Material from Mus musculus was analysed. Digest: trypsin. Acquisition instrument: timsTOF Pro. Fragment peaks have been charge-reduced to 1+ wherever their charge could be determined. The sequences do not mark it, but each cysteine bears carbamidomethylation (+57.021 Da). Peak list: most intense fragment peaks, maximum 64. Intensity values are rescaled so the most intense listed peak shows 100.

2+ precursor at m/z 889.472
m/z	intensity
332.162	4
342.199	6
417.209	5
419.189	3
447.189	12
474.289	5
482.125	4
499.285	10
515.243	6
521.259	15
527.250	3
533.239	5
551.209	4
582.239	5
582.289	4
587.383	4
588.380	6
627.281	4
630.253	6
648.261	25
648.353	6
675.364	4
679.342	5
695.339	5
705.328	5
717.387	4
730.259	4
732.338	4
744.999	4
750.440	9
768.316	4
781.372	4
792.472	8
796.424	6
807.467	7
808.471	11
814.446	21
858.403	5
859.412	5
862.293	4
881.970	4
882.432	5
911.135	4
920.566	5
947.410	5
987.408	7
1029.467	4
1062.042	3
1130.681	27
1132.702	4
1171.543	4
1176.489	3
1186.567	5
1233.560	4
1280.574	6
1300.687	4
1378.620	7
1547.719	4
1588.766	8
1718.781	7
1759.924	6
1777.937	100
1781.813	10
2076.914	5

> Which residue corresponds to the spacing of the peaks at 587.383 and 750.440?
The spacing of 163.057 matches tyrosine (Y), whose residue mass is 163.063.

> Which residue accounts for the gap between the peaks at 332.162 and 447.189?
The interval measures 115.027 and matches aspartate (D), residue mass 115.027.

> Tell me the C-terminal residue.
Residue: lysine (K).

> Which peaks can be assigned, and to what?
474.289 (y4), 587.383 (y5 +L), 750.440 (y6 +Y), 807.467 (y7 +G), 1130.681 (y10 +PII), 332.162 (b3 +PAY), 447.189 (b4 +D), 648.261 (b7 +GGS), 858.403 (b9 +PI), 796.424 (y15-H2O 2+), 630.253 (b7-H2O), 1777.937 (parent)

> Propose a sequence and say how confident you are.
{"PAYDGGSPIIGYLVEVK": 0.99}

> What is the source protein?
Titin (Ttn, A2ASS6), residues 21401 to 21417.